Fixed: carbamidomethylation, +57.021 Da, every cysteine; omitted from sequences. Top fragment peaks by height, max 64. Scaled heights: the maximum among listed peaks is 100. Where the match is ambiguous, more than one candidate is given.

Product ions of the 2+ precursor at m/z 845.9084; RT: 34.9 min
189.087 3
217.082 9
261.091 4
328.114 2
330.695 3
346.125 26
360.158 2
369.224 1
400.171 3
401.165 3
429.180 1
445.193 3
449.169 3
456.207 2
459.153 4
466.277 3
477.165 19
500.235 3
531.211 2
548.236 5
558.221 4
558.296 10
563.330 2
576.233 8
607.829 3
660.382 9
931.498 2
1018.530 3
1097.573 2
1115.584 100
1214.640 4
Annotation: 369.224 is y3 +PPR | 466.277 is y4 +P | 563.330 is y5 +P | 660.382 is y6 +P | 931.498 is y9 +SPS | 1018.530 is y10 +S | 1115.584 is y11 +P | 558.296 is y11++ | 607.829 is y12++ +V | 217.082 is b2 +SE | 346.125 is b3 +E | 477.165 is b4 +M | 576.233 is b5 +V | 1097.573 is y11-H2O | 328.114 is b3-H2O | 459.153 is b4-H2O | 558.221 is b5-H2O | 189.087 is a2 | 449.169 is a4 | 548.236 is a5 | 261.091 is EM internal | 360.158 is EMV internal | 456.207 is PSSPS internal
Top hit: SEEMVPSSPSPPPPPR (prob. 99%)
Mods: none
Chemical formula: C73H115N19O25S
Share of listed intensity explained: 91%
Protein's organism: Homo sapiens
Order not shown by the fragments: S1-E2, S8-S10, P14-R16

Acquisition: Species sampled: Homo sapiens. Fragmentation used: HCD.